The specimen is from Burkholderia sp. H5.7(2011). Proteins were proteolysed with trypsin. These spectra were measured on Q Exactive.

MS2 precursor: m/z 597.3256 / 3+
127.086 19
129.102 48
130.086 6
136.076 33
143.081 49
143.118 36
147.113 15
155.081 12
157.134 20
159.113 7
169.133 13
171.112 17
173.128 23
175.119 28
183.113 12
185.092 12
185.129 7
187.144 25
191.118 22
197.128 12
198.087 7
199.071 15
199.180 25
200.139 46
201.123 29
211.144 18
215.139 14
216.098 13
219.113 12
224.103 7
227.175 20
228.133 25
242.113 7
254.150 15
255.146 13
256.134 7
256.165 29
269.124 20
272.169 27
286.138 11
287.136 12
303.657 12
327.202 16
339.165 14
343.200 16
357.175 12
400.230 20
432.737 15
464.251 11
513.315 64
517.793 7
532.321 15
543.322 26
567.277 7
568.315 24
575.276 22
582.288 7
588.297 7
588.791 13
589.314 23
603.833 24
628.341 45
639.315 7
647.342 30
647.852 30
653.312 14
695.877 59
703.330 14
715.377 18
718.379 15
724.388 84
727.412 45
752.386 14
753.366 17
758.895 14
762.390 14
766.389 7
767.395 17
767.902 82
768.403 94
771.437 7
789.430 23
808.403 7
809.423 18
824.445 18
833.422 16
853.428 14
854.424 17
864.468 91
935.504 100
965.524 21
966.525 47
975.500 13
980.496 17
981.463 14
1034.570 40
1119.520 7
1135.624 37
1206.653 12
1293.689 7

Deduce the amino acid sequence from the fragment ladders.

Precursor m/z 597.3256, charge 3+, neutral mass 1788.955 Da.

From a start of water plus a proton (19.018), the y ions read from the C-terminal end:
y1 175.119: +156.101 = R
y2 272.169: +97.050 = P
y(n) 400.230: +128.061 = possibly Q, or A + G (order not shown)
y(n) 513.315: +113.085 = L/I
y(n) 628.341: +115.026 = D
y(n) 727.412: +99.071 = V
y(n) 864.468: +137.056 = H
y(n) 935.504: +71.036 = A
y(n) 1034.570: +99.066 = V
y(n) 1135.624: +101.054 = T
y(n) 1206.653: +71.029 = A
y(n) 1293.689: +87.036 = S
Delta (MH+ - last y): 496.27 = a gap, left open

The b ladder begins at 1.007 (a proton) and is read from the N-terminus:
b2 143.081: +142.074 = a gap consistent with A + A
b3 256.165: +113.084 = L/I
b4 343.200: +87.035 = S

Joining the ladders at b 343.200 and y 1293.689: 154.08 = possibly G + P (order not shown)

So far the sequence reads (142.074 Da)LS(154.08 Da)SATVAHVDL(128.061 Da)PR, with masses in place of the unread parts. Any L could be I.

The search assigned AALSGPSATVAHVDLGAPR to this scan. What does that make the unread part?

AA weighs 142.074, for the gap of 142.074.
GP weighs 154.074, for the gap of 154.08.
GA weighs 128.059, for the gap of 128.061.
Calculated mass 1788.948 Da; observed 1788.955 Da.

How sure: very strong
What each peak is:
  935.504 y9
  768.403 y16(2+) isotope
  864.468 y8
  724.388 b16(2+)
  767.902 y16(2+)
  513.315 y5
  695.877 b15(2+)
  143.081 b2
  628.341 y6
  727.412 y7
  1034.570 y10
  1135.624 y11
  143.118 internal VA-CO
  201.123 internal LS
  256.165 b3
  175.119 y1
  272.169 y2
  603.833 y12(2+)
  568.315 y11(2+)
  173.128 internal LS-CO
  400.230 y4
  157.134 internal AL-CO
  127.086 internal GP-CO
  715.377 b16-H2O(2+)
  824.445 y17(2+)
  171.112 internal VA
  343.200 b4
  432.737 y8(2+)
  758.895 y16-H2O(2+)
  255.146 y2-NH3
  155.081 internal GP
  183.113 internal LS-H2O
  185.092 internal PS
  357.175 internal PSAT
  1206.653 y12
  286.138 internal DLG
  517.793 y10(2+)
  224.103 internal SGP-H2O
  1293.689 y13
  242.113 internal SGP
  185.129 internal AL